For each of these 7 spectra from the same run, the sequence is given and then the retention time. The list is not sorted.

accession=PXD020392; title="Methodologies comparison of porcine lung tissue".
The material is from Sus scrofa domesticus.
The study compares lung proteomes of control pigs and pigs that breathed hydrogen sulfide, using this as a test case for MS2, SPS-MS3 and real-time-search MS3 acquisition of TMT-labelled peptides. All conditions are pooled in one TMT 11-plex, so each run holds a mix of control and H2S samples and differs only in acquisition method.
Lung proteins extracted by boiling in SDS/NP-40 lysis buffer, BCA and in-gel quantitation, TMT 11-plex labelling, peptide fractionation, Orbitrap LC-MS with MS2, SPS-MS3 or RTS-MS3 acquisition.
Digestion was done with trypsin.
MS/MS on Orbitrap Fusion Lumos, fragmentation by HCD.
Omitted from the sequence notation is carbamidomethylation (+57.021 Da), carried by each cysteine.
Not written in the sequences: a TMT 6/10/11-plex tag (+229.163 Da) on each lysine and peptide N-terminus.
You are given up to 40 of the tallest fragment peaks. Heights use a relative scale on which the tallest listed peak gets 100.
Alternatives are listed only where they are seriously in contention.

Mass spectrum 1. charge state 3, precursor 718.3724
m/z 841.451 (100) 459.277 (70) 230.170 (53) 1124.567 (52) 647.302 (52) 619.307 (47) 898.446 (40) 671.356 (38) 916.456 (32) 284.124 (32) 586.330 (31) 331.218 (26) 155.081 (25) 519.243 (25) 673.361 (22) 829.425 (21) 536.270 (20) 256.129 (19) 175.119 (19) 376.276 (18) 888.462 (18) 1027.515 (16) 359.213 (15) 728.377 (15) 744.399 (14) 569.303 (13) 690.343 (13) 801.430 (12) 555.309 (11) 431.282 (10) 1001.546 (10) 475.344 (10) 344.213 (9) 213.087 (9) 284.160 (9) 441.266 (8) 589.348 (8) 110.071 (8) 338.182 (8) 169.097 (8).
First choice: TQPDGTSIPGEPASPVSQR [99%]
Fragment annotation:
m/z 841.451 (100)(y8) 459.277 (70)(b2) 230.170 (53)(intact tag) 1124.567 (52)(y11) 647.302 (52)(?) 619.307 (47)(?) 898.446 (40)(b7-H2O) 671.356 (38)(b4) 916.456 (32)(b7) 284.124 (32)(PGE internal) 586.330 (31)(y5) 331.218 (26)(b1) 155.081 (25)(PG internal) 519.243 (25)(?) 673.361 (22)(y6) 829.425 (21)(b6) 536.270 (20)(?) 256.129 (19)(PAS internal) 175.119 (19)(y1) 376.276 (18)(?) 888.462 (18)(a7) 1027.515 (16)(y10) 359.213 (15)(?) 728.377 (15)(b5) 744.399 (14)(y7) 569.303 (13)(y5-NH3) 690.343 (13)(?) 801.430 (12)(a6) 555.309 (11)(?) 431.282 (10)(a2) 1001.546 (10)(?) 475.344 (10)(?) 344.213 (9)(?) 213.087 (9)(PD internal) 284.160 (9)(SPV internal) 441.266 (8)(b2-H2O) 589.348 (8)(?) 110.071 (8)(?) 338.182 (8)(?) 169.097 (8)(PA internal).
RT: 88.7 min

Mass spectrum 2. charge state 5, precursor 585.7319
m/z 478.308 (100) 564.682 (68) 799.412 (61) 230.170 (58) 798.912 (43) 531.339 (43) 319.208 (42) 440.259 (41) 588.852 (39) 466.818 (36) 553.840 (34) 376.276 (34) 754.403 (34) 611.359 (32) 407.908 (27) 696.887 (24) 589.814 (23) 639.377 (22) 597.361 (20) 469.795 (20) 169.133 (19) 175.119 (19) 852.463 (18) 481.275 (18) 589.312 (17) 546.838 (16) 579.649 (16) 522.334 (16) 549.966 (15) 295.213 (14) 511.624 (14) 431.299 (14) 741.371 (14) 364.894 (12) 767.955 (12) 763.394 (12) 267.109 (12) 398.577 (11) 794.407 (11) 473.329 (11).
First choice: RKPDHEPVDDTDEAQKK [99%]
Fragment annotation:
m/z 478.308 (100)(b4++) 564.682 (68)(?) 799.412 (61)(?) 230.170 (58)(intact tag) 798.912 (43)(?) 531.339 (43)(y5++) 319.208 (42)(b4+++) 440.259 (41)(b7+++) 588.852 (39)(y6++) 466.818 (36)(y4++) 553.840 (34)(?) 376.276 (34)(y1) 754.403 (34)(y9++) 611.359 (32)(b6++) 407.908 (27)(b6+++) 696.887 (24)(y8++) 589.814 (23)(?) 639.377 (22)(y7++) 597.361 (20)(?) 469.795 (20)(b4-NH3++) 169.133 (19)(?) 175.119 (19)(?) 852.463 (18)(y11++) 481.275 (18)(?) 589.312 (17)(?) 546.838 (16)(b5++) 579.649 (16)(?) 522.334 (16)(y5-H2O++) 549.966 (15)(b10+++) 295.213 (14)(?) 511.624 (14)(b9+++) 431.299 (14)(y3++) 741.371 (14)(?) 364.894 (12)(b5+++) 767.955 (12)(?) 763.394 (12)(?) 267.109 (12)(HE internal) 398.577 (11)(?) 794.407 (11)(?) 473.329 (11)(?).
RT: 54.6 min

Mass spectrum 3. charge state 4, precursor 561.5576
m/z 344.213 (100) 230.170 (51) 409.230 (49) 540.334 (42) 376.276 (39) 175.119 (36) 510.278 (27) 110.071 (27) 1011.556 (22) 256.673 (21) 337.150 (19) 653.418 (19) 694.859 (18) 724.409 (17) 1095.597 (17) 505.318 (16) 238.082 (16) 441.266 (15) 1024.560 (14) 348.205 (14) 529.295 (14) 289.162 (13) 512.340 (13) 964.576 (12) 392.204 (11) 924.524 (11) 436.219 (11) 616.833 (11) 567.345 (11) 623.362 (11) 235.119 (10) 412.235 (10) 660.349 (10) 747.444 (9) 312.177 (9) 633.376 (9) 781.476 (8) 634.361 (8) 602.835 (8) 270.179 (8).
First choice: NPVLQQDAHSSITITPHR [99%]
Fragment annotation:
m/z 344.213 (100)(b1) 230.170 (51)(intact tag) 409.230 (49)(y3) 540.334 (42)(b3) 376.276 (39)(?) 175.119 (36)(y1) 510.278 (27)(y4) 110.071 (27)(Imm-H) 1011.556 (22)(y9) 256.673 (21)(?) 337.150 (19)(?) 653.418 (19)(b4) 694.859 (18)(b11-H2O++) 724.409 (17)(y6) 1095.597 (17)(b8) 505.318 (16)(?) 238.082 (16)(?) 441.266 (15)(b2) 1024.560 (14)(b7) 348.205 (14)(?) 529.295 (14)(?) 289.162 (13)(?) 512.340 (13)(a3) 964.576 (12)(?) 392.204 (11)(y3-NH3) 924.524 (11)(y8) 436.219 (11)(?) 616.833 (11)(b9++) 567.345 (11)(?) 623.362 (11)(y5) 235.119 (10)(PH internal) 412.235 (10)(?) 660.349 (10)(b10++) 747.444 (9)(?) 312.177 (9)(y2) 633.376 (9)(?) 781.476 (8)(b5) 634.361 (8)(?) 602.835 (8)(?) 270.179 (8)(?).
RT: 79.1 min

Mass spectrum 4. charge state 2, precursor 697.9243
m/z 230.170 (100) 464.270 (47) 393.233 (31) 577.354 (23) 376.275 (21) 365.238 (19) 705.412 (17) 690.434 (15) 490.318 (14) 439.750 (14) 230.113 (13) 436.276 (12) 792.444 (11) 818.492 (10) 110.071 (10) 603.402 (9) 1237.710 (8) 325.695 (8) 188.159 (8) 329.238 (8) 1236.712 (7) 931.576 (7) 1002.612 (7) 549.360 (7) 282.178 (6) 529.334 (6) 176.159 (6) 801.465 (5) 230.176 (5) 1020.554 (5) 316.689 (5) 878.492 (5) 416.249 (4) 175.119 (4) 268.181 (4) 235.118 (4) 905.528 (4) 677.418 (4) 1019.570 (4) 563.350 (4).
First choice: YAIQSLNK [99%]
Fragment annotation:
m/z 230.170 (100)(intact tag) 464.270 (47)(b2) 393.233 (31)(b1) 577.354 (23)(b3) 376.275 (21)(y1) 365.238 (19)(a1) 705.412 (17)(b4) 690.434 (15)(y4) 490.318 (14)(y2) 439.750 (14)(?) 230.113 (13)(?) 436.276 (12)(a2) 792.444 (11)(b5) 818.492 (10)(y5) 110.071 (10)(?) 603.402 (9)(y3) 1237.710 (8)(?) 325.695 (8)(?) 188.159 (8)(?) 329.238 (8)(?) 1236.712 (7)(?) 931.576 (7)(y6) 1002.612 (7)(y7) 549.360 (7)(a3) 282.178 (6)(?) 529.334 (6)(?) 176.159 (6)(?) 801.465 (5)(y5-NH3) 230.176 (5)(?) 1020.554 (5)(?) 316.689 (5)(?) 878.492 (5)(?) 416.249 (4)(?) 175.119 (4)(?) 268.181 (4)(?) 235.118 (4)(?) 905.528 (4)(b6) 677.418 (4)(a4) 1019.570 (4)(b7) 563.350 (4)(?).
RT: 99.2 min

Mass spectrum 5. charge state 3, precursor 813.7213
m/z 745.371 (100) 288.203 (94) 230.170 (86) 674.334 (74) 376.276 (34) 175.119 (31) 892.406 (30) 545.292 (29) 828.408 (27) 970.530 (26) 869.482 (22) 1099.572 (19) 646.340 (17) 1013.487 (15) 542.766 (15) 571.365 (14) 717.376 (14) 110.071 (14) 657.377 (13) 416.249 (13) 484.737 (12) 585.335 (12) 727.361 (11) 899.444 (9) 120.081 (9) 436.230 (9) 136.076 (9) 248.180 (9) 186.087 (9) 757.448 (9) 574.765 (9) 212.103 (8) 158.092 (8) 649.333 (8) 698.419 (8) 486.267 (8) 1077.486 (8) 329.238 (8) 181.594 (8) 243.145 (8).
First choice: WEEAM(ox)ANAQETGNLVM(ox)DIR [99%]
Fragment annotation:
m/z 745.371 (100)(b4) 288.203 (94)(y2) 230.170 (86)(intact tag) 674.334 (74)(b3) 376.276 (34)(?) 175.119 (31)(y1) 892.406 (30)(b5) 545.292 (29)(b2) 828.408 (27)(b5-CH4SO) 970.530 (26)(y9-CH4SO) 869.482 (22)(y8-CH4SO) 1099.572 (19)(y10-CH4SO) 646.340 (17)(a3) 1013.487 (15)(b7-CH4SO) 542.766 (15)(?) 571.365 (14)(?) 717.376 (14)(a4) 110.071 (14)(?) 657.377 (13)(?) 416.249 (13)(b1) 484.737 (12)(?) 585.335 (12)(y5-CH4SO) 727.361 (11)(b4-H2O) 899.444 (9)(b6-CH4SO) 120.081 (9)(?) 436.230 (9)(?) 136.076 (9)(?) 248.180 (9)(?) 186.087 (9)(AN internal) 757.448 (9)(?) 574.765 (9)(?) 212.103 (8)(?) 158.092 (8)(y1-NH3) 649.333 (8)(y5) 698.419 (8)(y6-CH4SO) 486.267 (8)(y4-CH4SO) 1077.486 (8)(b7) 329.238 (8)(?) 181.594 (8)(?) 243.145 (8)(?).
RT: 134.5 min

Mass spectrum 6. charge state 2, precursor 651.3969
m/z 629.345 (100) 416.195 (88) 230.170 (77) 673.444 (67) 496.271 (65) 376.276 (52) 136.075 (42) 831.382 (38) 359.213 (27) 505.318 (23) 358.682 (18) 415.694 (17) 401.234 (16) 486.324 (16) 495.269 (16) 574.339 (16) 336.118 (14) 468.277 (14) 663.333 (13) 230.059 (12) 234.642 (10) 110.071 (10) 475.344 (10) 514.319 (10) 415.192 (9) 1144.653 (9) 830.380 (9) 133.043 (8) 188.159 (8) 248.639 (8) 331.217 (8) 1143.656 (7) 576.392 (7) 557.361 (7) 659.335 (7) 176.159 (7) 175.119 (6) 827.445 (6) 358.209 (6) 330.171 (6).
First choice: GGGIDPTVK [99%]
Fragment annotation:
m/z 629.345 (100)(b5) 416.195 (88)(?) 230.170 (77)(intact tag) 673.444 (67)(y4) 496.271 (65)(?) 376.276 (52)(y1) 136.075 (42)(?) 831.382 (38)(?) 359.213 (27)(?) 505.318 (23)(?) 358.682 (18)(?) 415.694 (17)(?) 401.234 (16)(b3) 486.324 (16)(a4) 495.269 (16)(?) 574.339 (16)(?) 336.118 (14)(?) 468.277 (14)(?) 663.333 (13)(?) 230.059 (12)(?) 234.642 (10)(?) 110.071 (10)(?) 475.344 (10)(y2) 514.319 (10)(b4) 415.192 (9)(?) 1144.653 (9)(?) 830.380 (9)(?) 133.043 (8)(?) 188.159 (8)(?) 248.639 (8)(?) 331.217 (8)(?) 1143.656 (7)(?) 576.392 (7)(y3) 557.361 (7)(?) 659.335 (7)(?) 176.159 (7)(?) 175.119 (6)(?) 827.445 (6)(b7) 358.209 (6)(?) 330.171 (6)(?).
RT: 74.9 min

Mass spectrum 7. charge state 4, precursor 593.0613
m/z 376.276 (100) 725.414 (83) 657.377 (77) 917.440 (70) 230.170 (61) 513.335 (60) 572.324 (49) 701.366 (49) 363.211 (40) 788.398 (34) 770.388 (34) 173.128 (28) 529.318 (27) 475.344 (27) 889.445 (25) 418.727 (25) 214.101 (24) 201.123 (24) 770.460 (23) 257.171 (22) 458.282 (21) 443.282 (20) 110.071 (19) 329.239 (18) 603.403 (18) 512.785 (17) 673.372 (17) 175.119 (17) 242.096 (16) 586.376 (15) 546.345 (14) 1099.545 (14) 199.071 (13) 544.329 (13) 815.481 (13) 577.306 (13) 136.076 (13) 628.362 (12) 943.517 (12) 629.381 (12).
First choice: VGGEESEVTVEGLEPDHK [99%]
Fragment annotation:
m/z 376.276 (100)(y1) 725.414 (83)(y4) 657.377 (77)(?) 917.440 (70)(b7) 230.170 (61)(intact tag) 513.335 (60)(y2) 572.324 (49)(b4) 701.366 (49)(b5) 363.211 (40)(y4++) 788.398 (34)(b6) 770.388 (34)(b6-H2O) 173.128 (28)(VT-CO internal) 529.318 (27)(?) 475.344 (27)(?) 889.445 (25)(a7) 418.727 (25)(y5-H2O++) 214.101 (24)(?) 201.123 (24)(VT internal) 770.460 (23)(?) 257.171 (22)(y2++) 458.282 (21)(?) 443.282 (20)(b3) 110.071 (19)(Imm-H) 329.239 (18)(b1) 603.403 (18)(?) 512.785 (17)(y7++) 673.372 (17)(a5) 175.119 (17)(?) 242.096 (16)(?) 586.376 (15)(?) 546.345 (14)(?) 1099.545 (14)(b9-H2O) 199.071 (13)(?) 544.329 (13)(a4) 815.481 (13)(?) 577.306 (13)(y8++) 136.076 (13)(?) 628.362 (12)(y3) 943.517 (12)(?) 629.381 (12)(?).
Probable co-eluting peptide: VEAQLQEM(ox)QVK, 3+, precursor 593.00. Ions: b2 458.282, y2 475.344, b3 529.318, y3 603.403, b4 657.377, b5 770.460
RT: 107.4 min